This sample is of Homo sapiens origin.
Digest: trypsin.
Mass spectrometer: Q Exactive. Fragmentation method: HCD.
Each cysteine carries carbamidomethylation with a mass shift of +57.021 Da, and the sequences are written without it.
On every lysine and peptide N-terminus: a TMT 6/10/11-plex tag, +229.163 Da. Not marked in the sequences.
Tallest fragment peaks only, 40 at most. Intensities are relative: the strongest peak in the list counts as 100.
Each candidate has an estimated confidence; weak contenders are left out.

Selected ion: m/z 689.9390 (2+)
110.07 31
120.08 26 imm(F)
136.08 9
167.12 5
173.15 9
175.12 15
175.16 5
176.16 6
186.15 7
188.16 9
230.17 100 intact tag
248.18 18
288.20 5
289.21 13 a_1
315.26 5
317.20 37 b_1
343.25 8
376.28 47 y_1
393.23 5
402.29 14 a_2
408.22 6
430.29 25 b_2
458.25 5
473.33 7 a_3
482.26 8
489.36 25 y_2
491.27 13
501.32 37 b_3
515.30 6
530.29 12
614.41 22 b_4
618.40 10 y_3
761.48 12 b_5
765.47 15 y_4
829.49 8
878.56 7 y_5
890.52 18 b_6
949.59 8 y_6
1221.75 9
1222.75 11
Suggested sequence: SIALFEIK
Estimated probability: 0.99
PTMs: only the fixed ones | Monoisotopic mass: 1377.8637 Da | Precursor mass error: -0.2 ppm | Intensity explained: 66% | Bonds covered: 7 of 7 | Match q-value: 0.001 | From protein: MAM domain-containing protein 2 (MAMDC2, Q7Z304) | Location: 154-161 | Observed mass: 1377.863 Da | Order not fixed by the main ion series: none